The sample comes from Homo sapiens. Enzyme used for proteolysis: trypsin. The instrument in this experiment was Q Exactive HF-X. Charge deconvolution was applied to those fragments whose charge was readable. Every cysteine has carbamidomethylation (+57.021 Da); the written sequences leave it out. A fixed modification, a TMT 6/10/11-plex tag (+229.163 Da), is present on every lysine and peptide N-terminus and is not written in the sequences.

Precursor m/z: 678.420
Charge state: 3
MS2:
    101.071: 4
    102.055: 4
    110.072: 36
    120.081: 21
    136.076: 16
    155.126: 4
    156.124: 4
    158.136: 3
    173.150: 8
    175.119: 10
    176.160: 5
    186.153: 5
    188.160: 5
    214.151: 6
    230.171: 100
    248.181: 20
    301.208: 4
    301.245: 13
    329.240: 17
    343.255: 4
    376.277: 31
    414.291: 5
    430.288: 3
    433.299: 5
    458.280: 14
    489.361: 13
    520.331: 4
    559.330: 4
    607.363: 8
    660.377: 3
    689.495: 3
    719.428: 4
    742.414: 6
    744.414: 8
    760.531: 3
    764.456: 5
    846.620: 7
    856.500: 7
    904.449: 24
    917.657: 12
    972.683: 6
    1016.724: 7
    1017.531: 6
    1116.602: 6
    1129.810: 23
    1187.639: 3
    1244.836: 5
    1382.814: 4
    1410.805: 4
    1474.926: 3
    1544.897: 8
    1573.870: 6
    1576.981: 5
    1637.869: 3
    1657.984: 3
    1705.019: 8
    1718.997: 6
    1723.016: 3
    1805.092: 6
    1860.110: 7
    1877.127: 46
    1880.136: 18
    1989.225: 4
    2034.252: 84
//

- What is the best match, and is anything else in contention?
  {"VETTEDLVAKLK": 0.99}

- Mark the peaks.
  m/z 230.171: whole tag
m/z 376.277: y1
m/z 904.449: b6
m/z 1129.810: y6
m/z 329.240: b1
m/z 458.280: b2
m/z 301.245: a1
m/z 489.361: y2
m/z 917.657: y4
m/z 1705.019: y11
m/z 1544.897: b10
m/z 846.620: y3
m/z 1016.724: y5
m/z 1017.531: b7
m/z 1116.602: b8
m/z 1244.836: y7
m/z 559.330: b3
m/z 102.055: immonium E
m/z 660.377: b4
m/z 1474.926: y9
m/z 1187.639: b9
m/z 1657.984: b11
m/z 430.288: a2

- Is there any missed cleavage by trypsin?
  n = 1; after K10.